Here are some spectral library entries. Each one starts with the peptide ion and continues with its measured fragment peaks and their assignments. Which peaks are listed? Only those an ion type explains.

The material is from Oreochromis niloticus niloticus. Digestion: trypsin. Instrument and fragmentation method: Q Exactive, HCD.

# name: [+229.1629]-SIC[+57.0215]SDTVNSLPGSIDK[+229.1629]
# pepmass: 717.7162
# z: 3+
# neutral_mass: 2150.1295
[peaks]
133.043[6] = imm(C(cam))
155.081[20] = int(PG)
173.128[12] = int(TV-CO)
183.113[3] = int(TV-H2O)
184.071[16] = int(NS-H2O)
199.071[4] = int(DT-H2O)
201.123[8] = int(TV)
202.082[17] = int(NS)
203.066[3] = int(SD)
214.118[6] = int(VN)
217.082[3] = int(DT)
224.102[10] = int(PGS-H2O)
230.170[71] = tag ion
242.113[18] = int(PGS)
289.207[3] = a1
317.202[10] = b1
376.275[73] = y1
402.291[4] = a2
414.244[4] = y6-H2O^2+
423.250[25] = y6^2+
430.286[16] = b2
470.224[4] = int(PGSID)
491.302[38] = y2
590.317[17] = b3
604.387[13] = y3
677.349[8] = b4
691.420[14] = y4
748.440[24] = y5
792.376[41] = b5
827.484[4] = y6-H2O
845.493[100] = y6
865.428[3] = a6
875.413[22] = b6-H2O
893.423[40] = b6
964.498[4] = a7
974.481[6] = b7-H2O
992.492[19] = b7
1106.534[8] = b8
1165.571[3] = a9
1175.555[16] = b9-H2O
1193.565[8] = b9
1288.641[3] = b10-H2O
1289.634[3] = b10-NH3
$$$$
Assignment confidence: secure